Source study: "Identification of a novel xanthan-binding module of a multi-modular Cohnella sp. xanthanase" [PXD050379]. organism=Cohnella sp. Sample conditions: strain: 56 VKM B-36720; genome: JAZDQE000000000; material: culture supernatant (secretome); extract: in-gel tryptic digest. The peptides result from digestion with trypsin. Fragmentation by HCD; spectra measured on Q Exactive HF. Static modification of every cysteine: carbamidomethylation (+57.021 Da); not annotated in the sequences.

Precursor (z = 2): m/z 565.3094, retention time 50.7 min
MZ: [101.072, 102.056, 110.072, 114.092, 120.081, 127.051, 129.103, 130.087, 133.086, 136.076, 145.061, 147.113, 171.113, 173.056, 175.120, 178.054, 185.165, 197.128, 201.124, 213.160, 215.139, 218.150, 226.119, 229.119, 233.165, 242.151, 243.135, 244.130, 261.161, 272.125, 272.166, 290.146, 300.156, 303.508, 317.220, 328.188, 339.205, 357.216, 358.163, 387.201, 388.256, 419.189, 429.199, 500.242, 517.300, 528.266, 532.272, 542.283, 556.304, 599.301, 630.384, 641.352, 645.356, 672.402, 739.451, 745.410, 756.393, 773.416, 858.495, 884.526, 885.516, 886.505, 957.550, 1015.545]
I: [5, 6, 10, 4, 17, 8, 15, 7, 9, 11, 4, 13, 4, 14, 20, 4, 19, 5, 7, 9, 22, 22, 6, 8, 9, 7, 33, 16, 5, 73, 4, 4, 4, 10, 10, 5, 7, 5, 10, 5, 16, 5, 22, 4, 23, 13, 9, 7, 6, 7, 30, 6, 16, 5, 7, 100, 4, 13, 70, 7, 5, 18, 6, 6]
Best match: GDVLDIEAVAK
How sure: firm
Monoisotopic mass: 1128.6027 Da | Precursor error: +1.4 ppm | Share of listed intensity explained: 67% | Cleavages seen: 9 of 10 | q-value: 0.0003
Assigned peaks: 745.410 [y7+] | 272.125 [b3+] | 858.495 [y8+] | 243.135 [internal-IE] | 630.384 [y6+] | 517.300 [y5+] | 429.199 [internal-DIEA] | 215.139 [internal-IE-CO] | 218.150 [y2+] | 185.165 [internal-VL-CO] | 388.256 [y4+] | 244.130 [a3+] | 129.103 [y1-H2O+] | 173.056 [b2+] | 147.113 [y1+] | 317.220 [y3+] | 358.163 [internal-DIE] | 213.160 [internal-VL] | 229.119 [internal-LD] | 201.124 [y2-NH3+] | 242.151 [internal-AVA] | 130.087 [y1-NH3+] | 102.056 [Imm-E] | 556.304 [prec-H2O++] | 328.188 [internal-DVL] | 500.242 [b5+] | 145.061 [a2+] | 300.156 [internal-EAV] | 171.113 [internal-AV]